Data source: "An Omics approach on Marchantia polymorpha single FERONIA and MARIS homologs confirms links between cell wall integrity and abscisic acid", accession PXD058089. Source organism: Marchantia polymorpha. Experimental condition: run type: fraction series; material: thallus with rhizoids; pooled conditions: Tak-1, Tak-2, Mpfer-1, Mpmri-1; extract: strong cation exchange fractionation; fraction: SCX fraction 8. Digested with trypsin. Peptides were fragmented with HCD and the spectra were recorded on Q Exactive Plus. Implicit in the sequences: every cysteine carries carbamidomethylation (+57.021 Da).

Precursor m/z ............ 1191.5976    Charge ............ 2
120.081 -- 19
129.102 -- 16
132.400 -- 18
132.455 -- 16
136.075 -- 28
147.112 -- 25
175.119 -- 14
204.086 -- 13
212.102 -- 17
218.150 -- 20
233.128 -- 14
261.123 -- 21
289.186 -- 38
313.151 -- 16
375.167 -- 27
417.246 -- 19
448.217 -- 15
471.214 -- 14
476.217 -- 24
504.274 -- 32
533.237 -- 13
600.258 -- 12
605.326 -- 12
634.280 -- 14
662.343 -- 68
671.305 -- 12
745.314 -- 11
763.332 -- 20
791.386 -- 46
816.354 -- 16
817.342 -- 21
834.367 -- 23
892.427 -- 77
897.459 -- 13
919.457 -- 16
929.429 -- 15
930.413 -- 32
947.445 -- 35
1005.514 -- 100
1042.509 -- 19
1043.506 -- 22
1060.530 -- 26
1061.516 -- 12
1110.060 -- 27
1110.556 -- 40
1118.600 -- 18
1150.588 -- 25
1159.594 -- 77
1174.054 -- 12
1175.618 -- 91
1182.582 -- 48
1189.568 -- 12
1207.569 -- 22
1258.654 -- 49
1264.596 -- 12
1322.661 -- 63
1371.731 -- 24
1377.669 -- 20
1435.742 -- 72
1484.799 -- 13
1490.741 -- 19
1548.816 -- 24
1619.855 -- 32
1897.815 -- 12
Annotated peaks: y1 147.112, y2 218.150, y3 289.186, y4 417.246, y5 504.274, y6 605.326, y7 662.343, y8 791.386, y9 892.427, y10 1005.514, y11 1118.600, y12 1175.618, y13 1322.661, y14 1435.742, y15 1548.816, y16 1619.855, y22²⁺ 1110.060, b2 261.123, b3 375.167, b4 476.217, b5 533.237, b6 634.280, b7 763.332, b8 834.367, b9 947.445, b10 1060.530, b11 1207.569, b12 1264.596, b13 1377.669, b14 1490.741, y1-H2O 129.102, y13-CH4SO 1258.654, b7-H2O 745.314, b8-H2O 816.354, b8-NH3 817.342, b9-H2O 929.429, b9-NH3 930.413, b10-H2O 1042.509, b10-NH3 1043.506, b11-H2O 1189.568, a2 233.128, a4 448.217, prec-CH4SO²⁺ 1159.594, prec-H2O²⁺ 1182.582, internal-PN 212.102, internal-PNT 313.151, internal-PNTGTE 600.258, Y immonium 136.075, y22²⁺ isotope 1110.556
What it could be:
* YPNTGTEALLM[Oxidation]GILTEGTSQAAK: 99%
Chemical formula: C102H168N26O37S | Precursor error: +0.9 ppm | Cleavages seen: 22 of 22 | Organism: Marchantia polymorpha | Residues the ladder does not order: none